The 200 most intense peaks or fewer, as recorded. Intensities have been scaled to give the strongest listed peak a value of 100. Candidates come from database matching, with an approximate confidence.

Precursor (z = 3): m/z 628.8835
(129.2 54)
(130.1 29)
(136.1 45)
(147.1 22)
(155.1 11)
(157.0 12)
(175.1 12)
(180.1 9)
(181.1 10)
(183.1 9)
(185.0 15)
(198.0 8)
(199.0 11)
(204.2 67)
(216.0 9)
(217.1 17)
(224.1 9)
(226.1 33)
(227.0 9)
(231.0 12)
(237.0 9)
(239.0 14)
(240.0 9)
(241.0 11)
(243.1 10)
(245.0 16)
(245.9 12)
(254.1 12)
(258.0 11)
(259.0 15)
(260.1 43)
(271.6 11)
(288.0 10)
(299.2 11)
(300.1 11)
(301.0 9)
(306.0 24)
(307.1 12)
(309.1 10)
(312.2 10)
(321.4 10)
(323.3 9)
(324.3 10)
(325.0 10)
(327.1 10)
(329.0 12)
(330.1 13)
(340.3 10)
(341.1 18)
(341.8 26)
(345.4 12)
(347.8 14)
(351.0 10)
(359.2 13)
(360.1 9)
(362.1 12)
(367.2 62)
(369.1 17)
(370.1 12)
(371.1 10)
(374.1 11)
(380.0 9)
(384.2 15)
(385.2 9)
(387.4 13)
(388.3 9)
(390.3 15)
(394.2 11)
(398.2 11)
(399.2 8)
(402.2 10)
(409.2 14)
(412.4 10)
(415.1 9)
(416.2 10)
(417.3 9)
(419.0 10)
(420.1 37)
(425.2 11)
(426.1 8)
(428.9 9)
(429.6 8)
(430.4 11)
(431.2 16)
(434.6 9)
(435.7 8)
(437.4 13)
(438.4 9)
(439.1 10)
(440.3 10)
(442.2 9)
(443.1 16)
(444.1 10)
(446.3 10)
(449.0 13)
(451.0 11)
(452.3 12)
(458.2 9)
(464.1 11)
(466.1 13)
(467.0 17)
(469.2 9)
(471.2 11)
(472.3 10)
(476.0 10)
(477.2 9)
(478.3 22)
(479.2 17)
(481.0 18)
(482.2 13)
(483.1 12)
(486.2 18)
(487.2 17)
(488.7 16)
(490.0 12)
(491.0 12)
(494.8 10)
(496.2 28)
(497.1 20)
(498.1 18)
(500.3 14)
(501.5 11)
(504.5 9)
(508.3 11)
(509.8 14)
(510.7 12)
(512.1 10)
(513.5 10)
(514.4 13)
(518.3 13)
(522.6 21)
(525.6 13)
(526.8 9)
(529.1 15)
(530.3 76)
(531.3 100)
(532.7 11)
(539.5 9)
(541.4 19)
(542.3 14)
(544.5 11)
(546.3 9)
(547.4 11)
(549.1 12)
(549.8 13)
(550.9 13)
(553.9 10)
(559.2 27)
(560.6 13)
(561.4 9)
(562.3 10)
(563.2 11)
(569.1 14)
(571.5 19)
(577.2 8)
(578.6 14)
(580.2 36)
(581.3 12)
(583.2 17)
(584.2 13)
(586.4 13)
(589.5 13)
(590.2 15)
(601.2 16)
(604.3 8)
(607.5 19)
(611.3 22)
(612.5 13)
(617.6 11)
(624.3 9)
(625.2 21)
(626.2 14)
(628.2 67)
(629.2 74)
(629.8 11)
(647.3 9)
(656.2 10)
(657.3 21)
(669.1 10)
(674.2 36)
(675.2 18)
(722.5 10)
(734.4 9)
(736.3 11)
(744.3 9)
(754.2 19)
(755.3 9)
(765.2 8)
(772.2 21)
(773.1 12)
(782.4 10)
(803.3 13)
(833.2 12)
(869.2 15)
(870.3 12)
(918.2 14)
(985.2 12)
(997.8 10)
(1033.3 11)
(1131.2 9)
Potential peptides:
  KMS[Phospho]DDDEDDEEEYGK - 0.99
Modifications: phosphorylation on S3 | Elemental formula: C71H106N17O39PS | Calculated monoisotopic mass: 1883.6292 Da | Explained intensity: 16% | Species: Mus musculus | Order not fixed by the main ion series: K1-M2, S3-D6, E7-D9
Annotated peaks: 129.2: y_1-H2O, 136.1: Imm-Y, 147.1: y_1, 204.2: y_2, 260.1: b_2, 367.2: y_3, 496.2: y_4, 559.2: b_5-H3PO4, 625.2: y_5, 674.2: b_6-H3PO4, 675.2: b_6-H3PO4 13C, 754.2: y_6 or b_6-H2O, 772.2: b_6, 773.1: b_6 13C, 1131.2: b_9

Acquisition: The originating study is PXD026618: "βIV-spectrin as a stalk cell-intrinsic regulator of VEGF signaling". The sample under study is from Mus musculus. Cell lysates in-gel digested with trypsin or in-solution digested with sequential TiO2/Fe-NTA phosphopeptide enrichment (n=3 per group); nanoLC-ESI-MS/MS positive mode on Orbitrap Fusion Lumos; Mascot/Scaffold search, Progenesis label-free quantification. Sample conditions: material: endothelial cells; extract: phosphopeptide enrichment, TiO2. MS/MS acquired on Orbitrap Fusion Lumos. Fragment m/z values are accurate only to about 0.5.